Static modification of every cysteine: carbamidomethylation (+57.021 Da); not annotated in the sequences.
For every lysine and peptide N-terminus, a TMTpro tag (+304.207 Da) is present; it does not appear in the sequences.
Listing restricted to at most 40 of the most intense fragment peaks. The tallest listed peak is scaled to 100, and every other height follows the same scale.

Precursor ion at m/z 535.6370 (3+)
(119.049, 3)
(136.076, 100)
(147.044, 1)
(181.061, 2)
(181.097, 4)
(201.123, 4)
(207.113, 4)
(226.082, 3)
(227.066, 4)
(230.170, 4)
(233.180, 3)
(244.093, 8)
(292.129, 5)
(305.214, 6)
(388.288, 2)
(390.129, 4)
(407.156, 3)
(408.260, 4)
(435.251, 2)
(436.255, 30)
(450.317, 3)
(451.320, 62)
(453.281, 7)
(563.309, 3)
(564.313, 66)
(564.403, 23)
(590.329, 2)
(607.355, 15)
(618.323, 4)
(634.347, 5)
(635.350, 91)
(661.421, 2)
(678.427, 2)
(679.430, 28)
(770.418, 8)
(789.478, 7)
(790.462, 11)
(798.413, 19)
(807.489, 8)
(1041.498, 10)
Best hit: MQAYQDIK
Certainty: 99%
Modified residues: only the fixed ones
Molecular formula: C59[13C]14H119N13[15N]4O20S
Theoretical neutral mass: 1603.8889 Da
Share of listed intensity explained: 89%
Order not fixed by the main ion series: none
Annotated peaks:
- 136.076: Imm-Y
- 244.093: internal-QD
- 292.129: internal-YQ
- 305.214: whole tag
- 407.156: internal-YQD
- 408.260: a1
- 436.255: b1
- 451.320: y1
- 564.313: b2
- 564.403: y2
- 607.355: a3
- 618.323: b3-NH3
- 635.350: b3
- 661.421: y3-H2O
- 679.430: y3
- 770.418: a4
- 789.478: y4-H2O
- 790.462: y4-NH3
- 798.413: b4
- 807.489: y4
- 1041.498: b6

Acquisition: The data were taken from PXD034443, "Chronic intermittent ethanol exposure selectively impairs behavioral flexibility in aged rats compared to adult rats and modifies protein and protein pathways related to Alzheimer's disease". The sample is from Rattus norvegicus. Recorded for this sample: material: hippocampus; time: aged (70 weeks old at start); tmt mix: ethanol gavage and water gavage rats; fraction: 17. Enzyme used for proteolysis: trypsin. Note that the instrument was Q Exactive HF.